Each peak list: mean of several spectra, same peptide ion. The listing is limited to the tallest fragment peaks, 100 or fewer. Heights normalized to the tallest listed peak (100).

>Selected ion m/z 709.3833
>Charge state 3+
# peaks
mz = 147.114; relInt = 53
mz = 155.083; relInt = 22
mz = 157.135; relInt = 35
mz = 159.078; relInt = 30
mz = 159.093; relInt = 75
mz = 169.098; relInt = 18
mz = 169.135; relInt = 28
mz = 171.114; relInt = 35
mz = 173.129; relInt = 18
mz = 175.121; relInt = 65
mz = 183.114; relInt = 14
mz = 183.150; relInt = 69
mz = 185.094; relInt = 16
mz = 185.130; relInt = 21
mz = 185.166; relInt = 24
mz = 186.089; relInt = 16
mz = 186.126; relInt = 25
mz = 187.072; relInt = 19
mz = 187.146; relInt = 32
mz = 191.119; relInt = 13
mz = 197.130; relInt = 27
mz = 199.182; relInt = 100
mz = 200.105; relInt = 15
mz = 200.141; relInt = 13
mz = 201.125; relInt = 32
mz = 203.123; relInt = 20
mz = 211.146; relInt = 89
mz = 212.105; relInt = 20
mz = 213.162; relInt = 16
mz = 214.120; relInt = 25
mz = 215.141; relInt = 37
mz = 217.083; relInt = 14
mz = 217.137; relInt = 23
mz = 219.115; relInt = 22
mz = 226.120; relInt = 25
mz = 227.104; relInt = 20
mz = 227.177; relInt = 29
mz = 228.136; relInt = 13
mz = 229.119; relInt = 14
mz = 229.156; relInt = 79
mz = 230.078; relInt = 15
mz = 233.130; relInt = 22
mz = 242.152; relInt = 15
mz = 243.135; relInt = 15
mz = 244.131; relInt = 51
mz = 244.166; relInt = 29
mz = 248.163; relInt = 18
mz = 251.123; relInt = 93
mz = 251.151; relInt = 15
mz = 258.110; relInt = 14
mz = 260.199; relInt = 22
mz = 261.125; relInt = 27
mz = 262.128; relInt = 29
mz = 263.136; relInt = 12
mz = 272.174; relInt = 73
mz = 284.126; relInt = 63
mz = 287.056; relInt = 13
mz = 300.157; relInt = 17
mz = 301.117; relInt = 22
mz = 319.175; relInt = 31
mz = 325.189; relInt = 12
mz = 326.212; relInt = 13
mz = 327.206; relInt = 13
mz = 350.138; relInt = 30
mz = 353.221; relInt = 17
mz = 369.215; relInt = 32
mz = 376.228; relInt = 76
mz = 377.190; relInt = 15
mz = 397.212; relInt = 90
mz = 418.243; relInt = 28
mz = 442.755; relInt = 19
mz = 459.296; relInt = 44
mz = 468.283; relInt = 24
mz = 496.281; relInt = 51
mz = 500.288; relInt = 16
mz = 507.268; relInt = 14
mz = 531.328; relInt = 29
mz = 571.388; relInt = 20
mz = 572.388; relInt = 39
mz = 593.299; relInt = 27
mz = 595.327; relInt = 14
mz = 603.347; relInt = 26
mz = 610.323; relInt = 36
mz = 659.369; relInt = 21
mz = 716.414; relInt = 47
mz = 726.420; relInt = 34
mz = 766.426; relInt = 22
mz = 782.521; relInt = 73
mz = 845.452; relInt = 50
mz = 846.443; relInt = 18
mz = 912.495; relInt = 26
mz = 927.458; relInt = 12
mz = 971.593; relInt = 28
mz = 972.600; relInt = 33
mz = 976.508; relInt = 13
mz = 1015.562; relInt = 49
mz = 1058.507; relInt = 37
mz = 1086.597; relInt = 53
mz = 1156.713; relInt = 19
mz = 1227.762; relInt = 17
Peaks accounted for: imm(W) at 159.093, y_1 at 175.121, y_11 at 1086.597, y_8 at 845.452, y_10 at 1015.562, y_7 at 716.414, b_2 at 171.114, b_7 at 726.420, y_3 at 319.175, y_5 at 531.328, y_4 at 418.243, b_8 at 912.495, b_16-NH3^2+ at 846.443
Suggested sequence: LGVKVDNWQAGLENALVSGR
Confidence in the match: almost certain
Close rivals: none close
Mods: none
Source protein: Probable phospholipid transport protein YdbH (ydbH, P52645)
Species: Escherichia coli

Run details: Sample species: Escherichia coli. For these spectra the fragmentation method was HCD.